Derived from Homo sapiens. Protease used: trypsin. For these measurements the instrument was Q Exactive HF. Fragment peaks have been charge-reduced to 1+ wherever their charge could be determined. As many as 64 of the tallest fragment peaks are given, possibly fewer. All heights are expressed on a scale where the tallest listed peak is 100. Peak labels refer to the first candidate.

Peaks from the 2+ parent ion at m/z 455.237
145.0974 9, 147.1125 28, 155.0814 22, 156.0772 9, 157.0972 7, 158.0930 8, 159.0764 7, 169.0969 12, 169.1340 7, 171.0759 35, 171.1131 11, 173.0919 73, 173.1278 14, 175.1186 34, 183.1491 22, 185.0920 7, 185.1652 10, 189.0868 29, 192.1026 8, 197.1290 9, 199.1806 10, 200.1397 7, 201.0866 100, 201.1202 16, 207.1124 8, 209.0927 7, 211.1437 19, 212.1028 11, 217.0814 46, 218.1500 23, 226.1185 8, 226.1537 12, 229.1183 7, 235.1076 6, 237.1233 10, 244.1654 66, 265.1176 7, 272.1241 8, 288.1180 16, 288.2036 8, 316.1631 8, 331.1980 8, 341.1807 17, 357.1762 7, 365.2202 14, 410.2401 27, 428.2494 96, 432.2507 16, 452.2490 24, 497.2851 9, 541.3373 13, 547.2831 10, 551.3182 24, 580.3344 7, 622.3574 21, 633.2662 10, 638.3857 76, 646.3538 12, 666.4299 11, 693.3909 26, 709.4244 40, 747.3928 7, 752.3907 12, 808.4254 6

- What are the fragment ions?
    147.1125 y1 +K
  218.1500 y2 +A
  365.2202 y3 +F
  452.2490 y4 +S
  551.3182 y5 +V
  622.3574 y6 +A
  693.3909 y7 +A
  808.4254 y8 +D
  217.0814 b2 +TD
  288.1180 b3 +A
  200.1397 y2-18
  201.1202 y2-17
  189.0868 a2
  357.1762 internal DAAV

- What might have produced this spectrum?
    TDAAVSFAK 99%

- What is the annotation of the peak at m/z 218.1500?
  The ion observed at m/z 218.1500 is y2. It represents the last 2 residues (AK), charge 1+.